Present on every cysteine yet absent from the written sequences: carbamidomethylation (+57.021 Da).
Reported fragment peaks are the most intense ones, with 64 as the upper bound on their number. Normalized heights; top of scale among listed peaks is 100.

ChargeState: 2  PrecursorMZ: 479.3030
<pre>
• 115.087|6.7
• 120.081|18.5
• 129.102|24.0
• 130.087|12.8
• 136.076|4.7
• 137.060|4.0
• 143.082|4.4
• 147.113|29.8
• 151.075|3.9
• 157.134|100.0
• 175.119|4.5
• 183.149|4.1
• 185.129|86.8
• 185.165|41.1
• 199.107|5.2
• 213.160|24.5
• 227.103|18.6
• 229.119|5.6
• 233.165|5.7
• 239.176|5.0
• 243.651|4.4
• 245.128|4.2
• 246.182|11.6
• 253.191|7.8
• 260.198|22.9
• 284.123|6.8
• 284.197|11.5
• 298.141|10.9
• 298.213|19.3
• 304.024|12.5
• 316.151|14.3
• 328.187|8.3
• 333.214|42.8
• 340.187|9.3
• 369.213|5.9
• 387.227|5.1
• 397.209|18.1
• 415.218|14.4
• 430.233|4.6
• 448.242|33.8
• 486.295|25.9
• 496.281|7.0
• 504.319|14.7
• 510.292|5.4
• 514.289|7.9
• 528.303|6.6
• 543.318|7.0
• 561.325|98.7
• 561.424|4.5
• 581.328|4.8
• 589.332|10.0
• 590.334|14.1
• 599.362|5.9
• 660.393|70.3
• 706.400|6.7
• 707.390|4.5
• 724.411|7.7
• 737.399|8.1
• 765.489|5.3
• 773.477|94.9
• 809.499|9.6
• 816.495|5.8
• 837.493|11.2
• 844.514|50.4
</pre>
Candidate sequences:
1. LALVLDSVK - firm
Modifications: none
Formula: C44H80N10O13
Intensity explained: 70%
Bond coverage: 8 of 8
Observed mass: 956.591 Da
Order taken from the database: none
Annotation:
<pre>
• 115.087|6.7 (?)
• 120.081|18.5 (?)
• 129.102|24.0 (y1-H2O)
• 130.087|12.8 (y1-NH3)
• 136.076|4.7 (?)
• 137.060|4.0 (?)
• 143.082|4.4 (?)
• 147.113|29.8 (y1)
• 151.075|3.9 (?)
• 157.134|100.0 (a2)
• 175.119|4.5 (?)
• 183.149|4.1 (?)
• 185.129|86.8 (b2)
• 185.165|41.1 (int LV-CO)
• 199.107|5.2 (?)
• 213.160|24.5 (int LV)
• 227.103|18.6 (?)
• 229.119|5.6 (int LD)
• 233.165|5.7 (?)
• 239.176|5.0 (?)
• 243.651|4.4 (?)
• 245.128|4.2 (?)
• 246.182|11.6 (y2)
• 253.191|7.8 (?)
• 260.198|22.9 (?)
• 284.123|6.8 (?)
• 284.197|11.5 (int ALV)
• 298.141|10.9 (int LDS-H2O)
• 298.213|19.3 (b3)
• 304.024|12.5 (?)
• 316.151|14.3 (int LDS)
• 328.187|8.3 (int VLD)
• 333.214|42.8 (y3)
• 340.187|9.3 (?)
• 369.213|5.9 (?)
• 387.227|5.1 (?)
• 397.209|18.1 (?)
• 415.218|14.4 (int VLDS)
• 430.233|4.6 (y4-H2O)
• 448.242|33.8 (y4)
• 486.295|25.9 (?)
• 496.281|7.0 (?)
• 504.319|14.7 (?)
• 510.292|5.4 (?)
• 514.289|7.9 (?)
• 528.303|6.6 (?)
• 543.318|7.0 (y5-H2O)
• 561.325|98.7 (y5)
• 561.424|4.5 (?)
• 581.328|4.8 (?)
• 589.332|10.0 (?)
• 590.334|14.1 (?)
• 599.362|5.9 (?)
• 660.393|70.3 (y6)
• 706.400|6.7 (?)
• 707.390|4.5 (?)
• 724.411|7.7 (?)
• 737.399|8.1 (?)
• 765.489|5.3 (?)
• 773.477|94.9 (y7)
• 809.499|9.6 (?)
• 816.495|5.8 (?)
• 837.493|11.2 (?)
• 844.514|50.4 (y8)
</pre>

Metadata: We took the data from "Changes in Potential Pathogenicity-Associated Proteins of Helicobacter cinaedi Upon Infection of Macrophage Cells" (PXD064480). This sample is of Helicobacter cinaedi CCUG 18818 = ATCC BAA-847 origin. Proteome of Helicobacter cinaedi strain BAA-847 was profiled under standard culture conditions and after 24 h infection of M1-type macrophages derived from donor blood, to find proteins linked to pathogenicity and foam cell formation. Sample details: strain: ATCC BAA-847. The peptides result from digestion with trypsin. Instrument = Q Exactive HF.